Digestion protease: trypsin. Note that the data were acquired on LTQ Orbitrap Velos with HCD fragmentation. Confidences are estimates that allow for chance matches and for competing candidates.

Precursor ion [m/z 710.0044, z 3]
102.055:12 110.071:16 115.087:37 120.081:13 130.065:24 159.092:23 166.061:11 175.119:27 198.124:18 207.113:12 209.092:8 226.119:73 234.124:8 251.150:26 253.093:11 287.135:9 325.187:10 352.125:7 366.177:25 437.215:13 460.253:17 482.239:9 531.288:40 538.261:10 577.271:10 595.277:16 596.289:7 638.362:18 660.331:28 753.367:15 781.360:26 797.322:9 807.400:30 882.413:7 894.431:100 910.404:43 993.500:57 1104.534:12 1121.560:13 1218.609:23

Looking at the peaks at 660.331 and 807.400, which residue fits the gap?
A residue mass of 147.068, that of phenylalanine (F), matches the observed gap of 147.069.

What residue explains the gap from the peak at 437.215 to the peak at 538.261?
Measured gap 101.046 versus residue mass 101.048: a match to threonine (T).

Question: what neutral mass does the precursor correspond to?
First m/z − 1.00728, then × 3: 2126.991 Da.

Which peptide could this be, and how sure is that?
IHDATGWEPQVSFEAGVER 90%

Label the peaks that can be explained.
102.055 is E immonium | 110.071 is H immonium | 120.081 is F immonium | 159.092 is W immonium | 175.119 is y1 | 198.124 is int. PQ-CO | 226.119 is int. PQ | 251.150 is b2 | 253.093 is int. HD | 287.135 is y2-NH3 | 325.187 is int. PQV | 366.177 is b3 | 437.215 is b4 | 460.253 is y4 | 531.288 is y5 | 538.261 is b5 | 577.271 is b6-H2O | 660.331 is y6 | 753.367 is a7 | 781.360 is b7 | 807.400 is y7 | 882.413 is a8 | 894.431 is y8 | 910.404 is b8 | 993.500 is y9 | 1104.534 is y10-NH3 | 1121.560 is y10 | 1218.609 is y11

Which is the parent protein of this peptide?
NAD-dependent epimerase/dehydratase family protein (JK351_11940, A0A8T5C4A5), residues 280 to 298.